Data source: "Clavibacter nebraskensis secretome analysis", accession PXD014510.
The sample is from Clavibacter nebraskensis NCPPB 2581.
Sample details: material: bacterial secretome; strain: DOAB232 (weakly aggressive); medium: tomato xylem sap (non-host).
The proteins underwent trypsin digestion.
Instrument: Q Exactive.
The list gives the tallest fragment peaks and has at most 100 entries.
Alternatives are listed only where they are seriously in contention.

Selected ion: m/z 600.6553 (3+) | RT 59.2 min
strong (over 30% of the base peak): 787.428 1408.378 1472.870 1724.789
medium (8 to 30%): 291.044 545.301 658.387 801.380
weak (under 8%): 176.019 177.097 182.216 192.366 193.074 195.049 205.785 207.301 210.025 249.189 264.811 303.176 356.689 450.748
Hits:
  TQGLTGENLVEILEQR [0.90]
Mods: none
Chemical formula: C76H130N22O28
Monoisotopic mass: 1798.9425 Da
Precursor mass error: +0.9 ppm
Bonds covered: 5 of 15
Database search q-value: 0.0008
Source protein: Small ribosomal subunit protein uS4 (rpsD, A0AAI8ZIR8)
Location: 81-96
Taxon: Clavibacter nebraskensis
Neutral mass: 1798.944 Da
Residues the ladder does not order: T1-N8, L9-V10, L13-E14, Q15-R16
Labelled peaks: y6 787.428, b8 801.380, y5 658.387, y4 545.301, y2 303.176